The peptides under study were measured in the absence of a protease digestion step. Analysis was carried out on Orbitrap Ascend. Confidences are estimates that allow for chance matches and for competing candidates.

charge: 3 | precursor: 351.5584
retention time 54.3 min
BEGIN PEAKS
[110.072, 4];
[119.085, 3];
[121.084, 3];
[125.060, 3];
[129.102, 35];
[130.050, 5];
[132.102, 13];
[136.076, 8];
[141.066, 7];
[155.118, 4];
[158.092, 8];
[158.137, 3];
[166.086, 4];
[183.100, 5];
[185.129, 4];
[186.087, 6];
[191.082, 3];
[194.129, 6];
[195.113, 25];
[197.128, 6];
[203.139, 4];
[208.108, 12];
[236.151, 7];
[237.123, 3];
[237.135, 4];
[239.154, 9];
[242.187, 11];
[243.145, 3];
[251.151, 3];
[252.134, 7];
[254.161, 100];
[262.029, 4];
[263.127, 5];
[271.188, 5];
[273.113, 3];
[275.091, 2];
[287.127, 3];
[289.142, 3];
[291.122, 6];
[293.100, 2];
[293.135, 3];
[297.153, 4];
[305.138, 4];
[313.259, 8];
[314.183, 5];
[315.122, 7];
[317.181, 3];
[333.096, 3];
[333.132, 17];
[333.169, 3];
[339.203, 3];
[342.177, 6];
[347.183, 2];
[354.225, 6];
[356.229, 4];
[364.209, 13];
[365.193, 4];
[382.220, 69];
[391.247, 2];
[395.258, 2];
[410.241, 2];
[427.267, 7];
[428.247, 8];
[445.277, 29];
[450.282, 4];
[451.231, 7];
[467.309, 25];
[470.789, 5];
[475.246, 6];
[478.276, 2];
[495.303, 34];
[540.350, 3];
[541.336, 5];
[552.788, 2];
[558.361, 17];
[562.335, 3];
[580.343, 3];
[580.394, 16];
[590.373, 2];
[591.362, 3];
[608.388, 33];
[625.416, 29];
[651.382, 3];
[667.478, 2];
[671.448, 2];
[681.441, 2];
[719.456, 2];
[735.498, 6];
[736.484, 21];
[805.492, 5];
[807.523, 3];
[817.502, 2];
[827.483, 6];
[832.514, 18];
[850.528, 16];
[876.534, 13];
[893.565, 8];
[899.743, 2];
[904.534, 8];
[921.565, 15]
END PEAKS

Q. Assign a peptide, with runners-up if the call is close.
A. RPQLLKNAL - confident

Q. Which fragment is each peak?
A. 132.10 -> y(1)+, 158.09 -> NA-CO internal, 183.10 -> b(3)-NH3++, 185.13 -> y(2)-H2O+, 186.09 -> NA internal, 203.14 -> y(2)+, 236.15 -> b(2)-H2O+, 237.14 -> b(2)-NH3+, 239.15 -> b(4)-H2O++, 242.19 -> LK internal, 243.15 -> KN internal, 254.16 -> b(2)+, 314.18 -> KNA internal, 317.18 -> y(3)+, 339.20 -> PQL internal, 354.23 -> a(3)+, 356.23 -> LKN internal, 364.21 -> b(3)-H2O+, 365.19 -> b(3)-NH3+, 382.22 -> b(3)+, 427.27 -> y(4)-H2O+, 428.25 -> y(4)-NH3+, 445.28 -> y(4)+, 467.31 -> a(4)+, 478.28 -> b(4)-NH3+, 495.30 -> b(4)+, 541.34 -> y(5)-NH3+, 558.36 -> y(5)+, 580.39 -> a(5)+, 590.37 -> b(5)-H2O+, 591.36 -> b(5)-NH3+, 608.39 -> b(5)+, 671.45 -> y(6)+, 719.46 -> b(6)-NH3+, 736.48 -> b(6)+, 832.51 -> b(7)-H2O+, 850.53 -> b(7)+, 893.57 -> a(8)+, 904.53 -> b(8)-NH3+, 921.57 -> b(8)+

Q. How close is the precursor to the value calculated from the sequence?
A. theoretical_mz=351.5573; error=+3.0 ppm.

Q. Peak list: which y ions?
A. y1, y2, y3, y4, y5 and y6.

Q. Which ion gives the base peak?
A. Assignment for m/z 254.161: b(2)+, i.e. the first 2 residues (RP), charge 1+.